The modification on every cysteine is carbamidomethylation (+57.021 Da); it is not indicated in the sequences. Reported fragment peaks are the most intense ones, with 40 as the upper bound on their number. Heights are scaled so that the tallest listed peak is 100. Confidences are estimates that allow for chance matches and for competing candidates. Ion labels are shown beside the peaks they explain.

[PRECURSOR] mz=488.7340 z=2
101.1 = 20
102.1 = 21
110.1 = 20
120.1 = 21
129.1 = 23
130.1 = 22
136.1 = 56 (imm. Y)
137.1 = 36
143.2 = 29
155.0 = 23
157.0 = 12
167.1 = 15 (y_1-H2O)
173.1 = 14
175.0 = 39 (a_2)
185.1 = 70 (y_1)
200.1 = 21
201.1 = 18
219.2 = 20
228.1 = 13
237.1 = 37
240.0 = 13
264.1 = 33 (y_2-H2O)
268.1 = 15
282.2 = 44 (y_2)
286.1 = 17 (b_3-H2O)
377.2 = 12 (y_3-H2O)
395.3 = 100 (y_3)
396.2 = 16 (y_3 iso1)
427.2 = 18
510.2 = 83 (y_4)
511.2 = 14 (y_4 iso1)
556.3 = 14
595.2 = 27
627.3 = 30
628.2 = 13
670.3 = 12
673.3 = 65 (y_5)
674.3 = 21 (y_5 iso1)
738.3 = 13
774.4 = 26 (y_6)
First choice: DSTYDLPR[Label:13C(6)15N(4)], 0.99
Modifications: a heavy SILAC label on R8
Chemical formula: C35[13C]6H63N7[15N]4O16
Calculated monoisotopic mass: 975.4537 Da
Explained intensity: 55%
Bonds covered: 6 of 7
Protein match: GRB2-associated-binding protein 2 (GAB2, Q9UQC2)
Organism: Homo sapiens

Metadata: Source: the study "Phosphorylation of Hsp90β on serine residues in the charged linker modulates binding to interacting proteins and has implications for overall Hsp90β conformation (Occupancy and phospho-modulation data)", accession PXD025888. The sample comes from Homo sapiens. The measurements were made on Orbitrap Fusion. Low-resolution MS/MS; allow 0.5 m/z on fragment masses.